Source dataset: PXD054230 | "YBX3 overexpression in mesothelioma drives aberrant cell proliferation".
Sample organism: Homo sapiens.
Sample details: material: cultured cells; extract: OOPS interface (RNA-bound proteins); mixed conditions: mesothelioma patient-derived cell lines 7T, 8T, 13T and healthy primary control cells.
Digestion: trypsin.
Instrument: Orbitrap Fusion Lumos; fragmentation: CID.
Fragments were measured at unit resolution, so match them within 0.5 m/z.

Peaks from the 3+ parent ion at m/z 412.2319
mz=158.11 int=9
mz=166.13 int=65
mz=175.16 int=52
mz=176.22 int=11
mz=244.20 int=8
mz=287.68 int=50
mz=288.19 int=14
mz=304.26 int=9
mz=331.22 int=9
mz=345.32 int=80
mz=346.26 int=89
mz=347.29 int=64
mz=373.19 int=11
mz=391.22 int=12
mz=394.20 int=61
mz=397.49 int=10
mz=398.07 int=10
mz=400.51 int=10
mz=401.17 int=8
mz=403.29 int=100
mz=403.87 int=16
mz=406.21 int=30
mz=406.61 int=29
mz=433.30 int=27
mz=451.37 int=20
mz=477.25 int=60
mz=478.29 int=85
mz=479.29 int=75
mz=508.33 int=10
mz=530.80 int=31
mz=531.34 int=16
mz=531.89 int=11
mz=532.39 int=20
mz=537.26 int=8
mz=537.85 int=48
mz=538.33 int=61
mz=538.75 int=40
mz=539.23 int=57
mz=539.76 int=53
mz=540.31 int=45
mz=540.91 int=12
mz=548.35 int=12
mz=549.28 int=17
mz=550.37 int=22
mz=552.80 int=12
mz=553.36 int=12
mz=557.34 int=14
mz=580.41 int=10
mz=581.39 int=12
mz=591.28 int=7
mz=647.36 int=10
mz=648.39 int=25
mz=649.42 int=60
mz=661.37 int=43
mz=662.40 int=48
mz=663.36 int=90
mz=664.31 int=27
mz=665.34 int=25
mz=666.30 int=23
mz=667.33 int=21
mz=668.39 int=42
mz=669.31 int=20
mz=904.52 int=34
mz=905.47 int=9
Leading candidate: [TMTpro]-QVENERR (prob. 95%)
Modifications: a TMTpro tag on the N-terminus
Monoisotopic mass: 1233.6750 Da
Precursor error: -0.9 ppm
Explained intensity: 15%
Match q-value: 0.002
Protein: Pinin (PNN, Q9H307)
Observed mass: 1233.674 Da
Order not shown by the fragments: N4-E5
Matched peaks:
mz,ion
175.16,y1
331.22,y2
287.68,y4^2
433.30,b1
532.39,b2
661.37,b3
904.52,b5
530.80,b6^2
158.11,y1-NH3
406.61,p-H2O^3
905.47,b5 M+1